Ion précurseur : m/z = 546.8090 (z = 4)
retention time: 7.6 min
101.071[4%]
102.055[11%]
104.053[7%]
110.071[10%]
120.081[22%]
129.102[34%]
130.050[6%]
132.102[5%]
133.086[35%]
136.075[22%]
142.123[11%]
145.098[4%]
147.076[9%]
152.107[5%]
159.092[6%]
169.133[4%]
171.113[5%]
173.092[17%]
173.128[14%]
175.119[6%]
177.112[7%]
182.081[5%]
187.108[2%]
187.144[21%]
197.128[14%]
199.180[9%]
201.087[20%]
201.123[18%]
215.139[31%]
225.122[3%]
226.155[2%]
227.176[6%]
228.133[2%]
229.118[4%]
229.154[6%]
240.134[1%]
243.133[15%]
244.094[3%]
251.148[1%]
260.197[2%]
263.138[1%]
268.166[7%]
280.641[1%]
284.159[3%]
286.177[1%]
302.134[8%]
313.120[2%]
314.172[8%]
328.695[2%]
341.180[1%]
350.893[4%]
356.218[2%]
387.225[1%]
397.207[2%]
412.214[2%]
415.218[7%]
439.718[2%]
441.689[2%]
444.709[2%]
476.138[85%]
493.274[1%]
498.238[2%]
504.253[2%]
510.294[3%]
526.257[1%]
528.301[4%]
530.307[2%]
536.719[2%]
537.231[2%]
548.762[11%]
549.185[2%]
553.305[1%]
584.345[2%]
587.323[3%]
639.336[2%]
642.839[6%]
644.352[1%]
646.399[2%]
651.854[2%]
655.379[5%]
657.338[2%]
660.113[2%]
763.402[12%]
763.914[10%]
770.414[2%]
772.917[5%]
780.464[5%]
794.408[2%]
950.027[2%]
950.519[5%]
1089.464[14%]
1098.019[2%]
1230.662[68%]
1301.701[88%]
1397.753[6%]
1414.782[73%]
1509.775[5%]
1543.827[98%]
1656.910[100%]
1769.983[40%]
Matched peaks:
  102.055 imm(E)
  145.098 int. TA-CO
  173.092 int. TA
  175.119 y(1)
  187.144 a(2)
  197.128 b(2)-H2O
  199.180 int. IL-CO
  201.087 int. AE
  215.139 b(2)
  225.122 int. EI-H2O
  227.176 int. IL
  243.133 int. EI
  268.166 b(3)-H2O
  286.177 b(3)
  302.134 int. TAE
  314.172 int. AEI
  356.218 int. EIL
  387.225 a(4)
  397.207 b(4)-H2O
  415.218 b(4)
  493.274 y(18)++++
  510.294 b(5)-H2O
  528.301 b(5)
  530.307 y(9)++
  587.323 y(10)++
  642.839 y(12)-NH3++
  646.399 y(5)
  950.027 y(17)++
  1230.662 y(11)
  1301.701 y(12)
  1397.753 y(13)-NH3
  1414.782 y(13)
  1543.827 y(14)
  1656.910 y(15)
  1769.983 y(16)
Top candidate: LTAEILELAGNAARDNKKTR
ID confidence: very high, 99%
PTMs: none
Elemental formula: C92H162N30O31
Calculated mass: 2183.2022 Da
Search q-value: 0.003

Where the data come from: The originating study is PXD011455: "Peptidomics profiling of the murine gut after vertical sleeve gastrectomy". Source organism: Mus musculus. Sample details: extract: 80% acetonitrile supernatant, HLB solid phase extraction, reduced and alkylated peptides. Digestion: none; peptides measured without protease treatment. Instrument: Q Exactive.